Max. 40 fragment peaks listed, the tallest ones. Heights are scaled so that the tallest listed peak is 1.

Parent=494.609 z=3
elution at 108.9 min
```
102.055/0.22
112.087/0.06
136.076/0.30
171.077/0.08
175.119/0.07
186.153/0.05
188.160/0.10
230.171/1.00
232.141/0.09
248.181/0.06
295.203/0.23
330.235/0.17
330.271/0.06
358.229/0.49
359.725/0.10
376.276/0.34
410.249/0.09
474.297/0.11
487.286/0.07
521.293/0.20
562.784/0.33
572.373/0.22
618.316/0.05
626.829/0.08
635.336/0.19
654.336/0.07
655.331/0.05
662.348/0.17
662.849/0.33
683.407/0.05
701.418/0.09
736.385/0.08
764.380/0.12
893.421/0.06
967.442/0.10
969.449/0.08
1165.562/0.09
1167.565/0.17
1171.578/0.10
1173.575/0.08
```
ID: [+229.1629]-QYNEEGRK[+229.1629]
Estimated confidence: confident
Modified residues: a TMT 6/10/11-plex tag on the N-terminus and a TMT 6/10/11-plex tag on K8; Molecular formula: C58[13C]8H106N16[15N]2O20; Bond coverage: 6 of 7; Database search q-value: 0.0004; Organism: Mus musculus; Observed mass: 1480.805 Da
Peak assignments:
```
102.055/0.22 immonium E
112.087/0.06 immonium R-17
136.076/0.30 immonium Y
171.077/0.08 unassigned
175.119/0.07 unassigned
186.153/0.05 unassigned
188.160/0.10 unassigned
230.171/1.00 whole tag
232.141/0.09 unassigned
248.181/0.06 unassigned
295.203/0.23 y3^2+
330.235/0.17 a1
330.271/0.06 unassigned
358.229/0.49 b1
359.725/0.10 y4^2+
376.276/0.34 y1
410.249/0.09 unassigned
474.297/0.11 unassigned
487.286/0.07 unassigned
521.293/0.20 b2
562.784/0.33 unassigned
572.373/0.22 y3-17
618.316/0.05 unassigned
626.829/0.08 unassigned
635.336/0.19 b3
654.336/0.07 unassigned
655.331/0.05 unassigned
662.348/0.17 unassigned
662.849/0.33 unassigned
683.407/0.05 unassigned
701.418/0.09 y4-17
736.385/0.08 a4
764.380/0.12 b4
893.421/0.06 b5
967.442/0.10 unassigned
969.449/0.08 unassigned
1165.562/0.09 unassigned
1167.565/0.17 unassigned
1171.578/0.10 unassigned
1173.575/0.08 unassigned
```

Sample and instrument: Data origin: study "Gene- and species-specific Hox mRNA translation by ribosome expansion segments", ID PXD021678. Organism of origin: Mus musculus. Sample conditions: strain: C3H/10T1/2; material: cell lysate; extract: 4xS1m aptamer RNA pulldown, RNase A eluate. Digestion protease: trypsin. Fragmentation by HCD; spectra measured on LTQ Orbitrap Elite.